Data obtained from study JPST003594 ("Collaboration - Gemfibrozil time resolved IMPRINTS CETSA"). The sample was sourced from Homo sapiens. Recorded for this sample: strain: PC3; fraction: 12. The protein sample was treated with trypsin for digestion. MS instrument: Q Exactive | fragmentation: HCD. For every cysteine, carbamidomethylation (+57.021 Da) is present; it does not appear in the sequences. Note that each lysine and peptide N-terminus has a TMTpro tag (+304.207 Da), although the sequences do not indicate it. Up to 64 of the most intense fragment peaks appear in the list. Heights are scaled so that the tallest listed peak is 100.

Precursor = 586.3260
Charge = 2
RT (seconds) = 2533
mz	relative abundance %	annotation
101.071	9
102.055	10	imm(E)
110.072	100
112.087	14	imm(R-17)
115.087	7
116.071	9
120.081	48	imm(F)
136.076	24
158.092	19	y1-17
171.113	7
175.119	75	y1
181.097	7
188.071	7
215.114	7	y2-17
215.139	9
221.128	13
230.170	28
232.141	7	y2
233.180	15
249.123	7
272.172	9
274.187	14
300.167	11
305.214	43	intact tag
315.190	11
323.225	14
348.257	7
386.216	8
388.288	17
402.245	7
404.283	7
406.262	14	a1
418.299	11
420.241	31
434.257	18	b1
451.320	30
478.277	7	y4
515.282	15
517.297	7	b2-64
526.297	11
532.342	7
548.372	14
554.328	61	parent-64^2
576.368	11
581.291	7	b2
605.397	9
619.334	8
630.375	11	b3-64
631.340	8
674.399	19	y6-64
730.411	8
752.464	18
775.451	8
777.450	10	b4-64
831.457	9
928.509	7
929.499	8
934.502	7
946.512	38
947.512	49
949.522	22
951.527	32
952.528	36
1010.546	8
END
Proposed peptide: EM(ox)IFVGR
Match probability: 98%
Competing matches: n/a
Modifications: oxidation on M2
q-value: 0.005
Protein's organism: Homo sapiens